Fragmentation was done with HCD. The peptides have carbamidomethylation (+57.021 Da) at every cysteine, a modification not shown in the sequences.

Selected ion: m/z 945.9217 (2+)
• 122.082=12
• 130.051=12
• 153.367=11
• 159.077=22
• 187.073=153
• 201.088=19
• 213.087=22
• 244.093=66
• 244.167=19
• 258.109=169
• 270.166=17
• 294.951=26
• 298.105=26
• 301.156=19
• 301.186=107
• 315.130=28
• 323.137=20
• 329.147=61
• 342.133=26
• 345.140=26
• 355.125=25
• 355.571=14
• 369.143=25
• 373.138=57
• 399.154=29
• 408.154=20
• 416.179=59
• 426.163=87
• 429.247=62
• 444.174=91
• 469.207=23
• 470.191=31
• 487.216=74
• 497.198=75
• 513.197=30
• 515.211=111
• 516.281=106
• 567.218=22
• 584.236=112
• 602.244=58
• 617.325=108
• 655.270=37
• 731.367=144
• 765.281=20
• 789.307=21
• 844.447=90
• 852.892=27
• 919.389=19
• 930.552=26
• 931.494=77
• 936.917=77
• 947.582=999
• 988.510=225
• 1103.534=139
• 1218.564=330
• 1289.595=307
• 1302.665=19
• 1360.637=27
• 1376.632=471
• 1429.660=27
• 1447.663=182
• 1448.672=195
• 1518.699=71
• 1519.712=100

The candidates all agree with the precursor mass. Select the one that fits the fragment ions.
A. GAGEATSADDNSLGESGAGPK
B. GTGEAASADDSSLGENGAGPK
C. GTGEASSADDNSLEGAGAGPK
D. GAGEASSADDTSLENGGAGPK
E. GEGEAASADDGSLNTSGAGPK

GEGEAASADDGSLNTSGAGPK, labeled E. How many b and y ions match? 6 for A, 7 for B, 6 for C, 4 for D and 22 for E.

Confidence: confident
Interpreted peaks: a2 159.077; b2 187.073; internal EA 201.088; b3 244.093; y2 244.167; internal GEA 258.109; y3 301.186; internal GEAA 329.147; a4 345.140; b4-H2O 355.125; b4 373.138; a5 416.179; b5-H2O 426.163; y5 429.247; b5 444.174; a6 487.216; b6-H2O 497.198; b6 515.211; y6 516.281; b7-H2O 584.236; b7 602.244; y7 617.325; b8-H2O 655.270; y8 731.367; y9 844.447; y19²⁺ 852.892; y10 931.494; precursor-H2O²⁺ 936.917; y11 988.510; y12 1103.534; y13 1218.564; y14 1289.595; y15 1376.632; y16-H2O 1429.660; y16 1447.663; y16+i 1448.672; y17 1518.699; y17+i 1519.712